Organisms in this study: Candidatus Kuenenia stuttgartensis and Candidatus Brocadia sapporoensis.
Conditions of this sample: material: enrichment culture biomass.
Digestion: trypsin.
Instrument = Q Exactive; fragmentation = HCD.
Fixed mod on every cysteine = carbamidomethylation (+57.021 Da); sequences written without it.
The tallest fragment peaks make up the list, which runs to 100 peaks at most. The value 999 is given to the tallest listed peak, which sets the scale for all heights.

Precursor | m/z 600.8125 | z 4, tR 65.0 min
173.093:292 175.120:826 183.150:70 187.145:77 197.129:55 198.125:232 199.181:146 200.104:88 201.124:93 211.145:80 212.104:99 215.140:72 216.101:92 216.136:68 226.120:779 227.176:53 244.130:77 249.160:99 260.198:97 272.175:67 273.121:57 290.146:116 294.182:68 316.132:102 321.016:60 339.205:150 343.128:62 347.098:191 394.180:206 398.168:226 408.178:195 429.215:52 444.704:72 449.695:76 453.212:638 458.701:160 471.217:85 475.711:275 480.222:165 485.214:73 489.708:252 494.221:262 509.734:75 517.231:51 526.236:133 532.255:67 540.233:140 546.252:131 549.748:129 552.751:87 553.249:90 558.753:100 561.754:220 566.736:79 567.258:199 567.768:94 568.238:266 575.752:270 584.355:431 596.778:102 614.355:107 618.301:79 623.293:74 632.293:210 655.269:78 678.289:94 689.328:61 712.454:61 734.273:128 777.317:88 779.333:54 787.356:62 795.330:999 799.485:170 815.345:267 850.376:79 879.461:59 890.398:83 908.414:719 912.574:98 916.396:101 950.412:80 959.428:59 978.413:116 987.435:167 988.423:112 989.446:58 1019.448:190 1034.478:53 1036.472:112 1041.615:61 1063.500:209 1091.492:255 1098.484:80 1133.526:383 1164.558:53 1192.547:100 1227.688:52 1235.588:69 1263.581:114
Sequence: TNKTDEEGNAIWELSKPIQAR, fairly confident
Modified residues: none
Elemental formula: C103H166N30O36
Precursor error: +5.3 ppm
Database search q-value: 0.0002
Observed mass: 2399.221 Da
Fragment matches:
y1 175.120
y5 584.355
y6 712.454
y7 799.485
y8 912.574
y9 1041.615
y10 1227.688
y10++ 614.355
b2 216.101
b6 689.328